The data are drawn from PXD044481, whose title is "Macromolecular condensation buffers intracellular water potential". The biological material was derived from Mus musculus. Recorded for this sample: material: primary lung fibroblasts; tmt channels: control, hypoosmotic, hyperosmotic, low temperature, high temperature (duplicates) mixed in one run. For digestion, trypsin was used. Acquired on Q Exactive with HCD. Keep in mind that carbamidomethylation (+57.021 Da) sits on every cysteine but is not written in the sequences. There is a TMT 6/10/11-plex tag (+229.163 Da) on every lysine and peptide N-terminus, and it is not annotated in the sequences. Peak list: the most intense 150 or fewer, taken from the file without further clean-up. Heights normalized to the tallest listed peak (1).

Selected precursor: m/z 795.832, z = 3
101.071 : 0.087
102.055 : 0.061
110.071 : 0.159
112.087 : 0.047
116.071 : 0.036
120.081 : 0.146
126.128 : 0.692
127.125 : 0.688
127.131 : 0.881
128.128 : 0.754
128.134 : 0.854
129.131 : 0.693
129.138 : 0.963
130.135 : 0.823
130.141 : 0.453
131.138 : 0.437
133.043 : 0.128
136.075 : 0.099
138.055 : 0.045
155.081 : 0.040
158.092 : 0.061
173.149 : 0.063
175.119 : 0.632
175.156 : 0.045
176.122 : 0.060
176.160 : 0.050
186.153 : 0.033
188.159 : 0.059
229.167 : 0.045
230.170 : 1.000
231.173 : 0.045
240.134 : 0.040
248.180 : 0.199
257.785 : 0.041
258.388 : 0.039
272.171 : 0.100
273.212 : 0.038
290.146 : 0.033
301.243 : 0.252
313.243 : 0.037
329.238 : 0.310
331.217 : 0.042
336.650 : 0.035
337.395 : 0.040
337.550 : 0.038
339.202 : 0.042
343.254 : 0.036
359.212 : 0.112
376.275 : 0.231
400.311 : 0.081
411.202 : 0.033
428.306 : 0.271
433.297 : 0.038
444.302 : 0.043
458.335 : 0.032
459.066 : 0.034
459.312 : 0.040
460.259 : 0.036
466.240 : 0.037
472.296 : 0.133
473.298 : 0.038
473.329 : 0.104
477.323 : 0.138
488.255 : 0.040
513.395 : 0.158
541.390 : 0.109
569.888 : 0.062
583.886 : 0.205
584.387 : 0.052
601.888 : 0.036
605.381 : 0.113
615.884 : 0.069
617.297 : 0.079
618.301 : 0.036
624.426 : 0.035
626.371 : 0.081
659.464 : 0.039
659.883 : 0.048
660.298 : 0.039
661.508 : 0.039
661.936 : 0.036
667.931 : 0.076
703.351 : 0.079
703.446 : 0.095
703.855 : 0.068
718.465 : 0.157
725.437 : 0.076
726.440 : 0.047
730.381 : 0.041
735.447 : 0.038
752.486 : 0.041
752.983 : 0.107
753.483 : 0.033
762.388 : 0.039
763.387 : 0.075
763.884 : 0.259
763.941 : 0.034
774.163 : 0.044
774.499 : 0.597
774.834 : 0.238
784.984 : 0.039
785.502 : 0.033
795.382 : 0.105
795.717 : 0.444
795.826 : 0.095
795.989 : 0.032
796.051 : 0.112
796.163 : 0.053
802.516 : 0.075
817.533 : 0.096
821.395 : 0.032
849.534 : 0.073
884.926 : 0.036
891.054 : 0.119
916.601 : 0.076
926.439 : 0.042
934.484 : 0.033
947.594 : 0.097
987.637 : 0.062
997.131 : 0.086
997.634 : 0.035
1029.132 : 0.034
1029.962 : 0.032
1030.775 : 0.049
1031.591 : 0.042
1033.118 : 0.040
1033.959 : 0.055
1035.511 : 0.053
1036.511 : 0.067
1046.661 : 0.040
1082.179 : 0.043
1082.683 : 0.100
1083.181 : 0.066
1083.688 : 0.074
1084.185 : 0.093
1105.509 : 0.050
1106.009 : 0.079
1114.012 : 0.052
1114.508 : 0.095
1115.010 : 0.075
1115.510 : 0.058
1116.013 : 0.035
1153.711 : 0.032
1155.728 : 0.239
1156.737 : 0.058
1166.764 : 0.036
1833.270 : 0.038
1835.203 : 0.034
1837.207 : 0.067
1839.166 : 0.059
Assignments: 376.275 y1, 477.323 y2, 605.381 y3, 718.465 y4, 817.533 y5, 916.601 y6, 987.637 y7, 1155.728 y9, 785.502 y11++, 849.534 y13++, 1029.132 y16++, 329.238 b1, 428.306 b2, 541.390 b3, 615.884 b8++, 735.447 b11++, 784.984 b12++, 891.054 b14++, 459.312 y2-H2O, 997.131 y16-CH4SO++, 624.426 b4-CH4SO, 752.486 b6-CH4SO, 1166.764 b8-CH4SO, 301.243 a1, 400.311 a2, 513.395 a3, 774.499 parent-CH4SO+++, 240.134 internal PAA, 339.202 internal PAAV, 101.071 immonium Q, 230.170 cleaved tag, 126.128 tag reporter, 127.125 tag reporter, 127.131 tag reporter, 128.128 tag reporter, 128.134 tag reporter, 129.131 tag reporter, 129.138 tag reporter, 130.135 tag reporter, 130.141 tag reporter, 131.138 tag reporter, 231.173 cleaved tag M+1, 753.483 b6-CH4SO M+1, 774.834 parent-CH4SO+++ M+1, 997.634 y16-CH4SO++ M+1, 1156.737 y9 M+1
Candidate: VVIM(ox)GAGKPAAVVLQTK - 99%
PTMs: oxidation on M4
Calculated mass: 2384.4798 Da
Backbone bonds with an ion: 13 of 16
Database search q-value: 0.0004
From protein: Neutral alpha-glucosidase AB (Ganab, Q8BHN3)
Residues: 892-908
Residues whose order the peaks leave open: G5-A6, G7-K8, P9-A10